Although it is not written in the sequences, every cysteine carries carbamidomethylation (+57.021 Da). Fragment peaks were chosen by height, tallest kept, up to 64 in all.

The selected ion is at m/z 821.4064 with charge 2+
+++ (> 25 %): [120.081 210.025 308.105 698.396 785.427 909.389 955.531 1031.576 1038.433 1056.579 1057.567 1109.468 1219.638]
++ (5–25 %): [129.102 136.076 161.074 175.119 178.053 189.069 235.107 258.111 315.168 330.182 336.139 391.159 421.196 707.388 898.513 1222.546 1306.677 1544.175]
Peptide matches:
1. GMFSYTGLSPQQVAR | 0.99
Mods: none | Formula: C72H112N20O22S | Species: Pseudomonas aeruginosa | Neutral mass: 1640.798 Da
Peak labels: 120.081 F immonium, 136.076 Y immonium, 161.074 a2, 175.119 y1, 189.069 b2, 235.107 int(FS), 336.139 b3, 698.396 y6, 785.427 y7, 898.513 y8, 955.531 y9, 1056.579 y10, 1219.638 y11, 1306.677 y12

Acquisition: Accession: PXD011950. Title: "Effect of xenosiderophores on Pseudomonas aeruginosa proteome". In terms of species, the sample is from Pseudomonas aeruginosa PAO1. Sample details: strain: PAO1; material: cell lysate; medium: iron-starvation medium. The protein sample was treated with trypsin for digestion. The mass spectrometer was Q Exactive.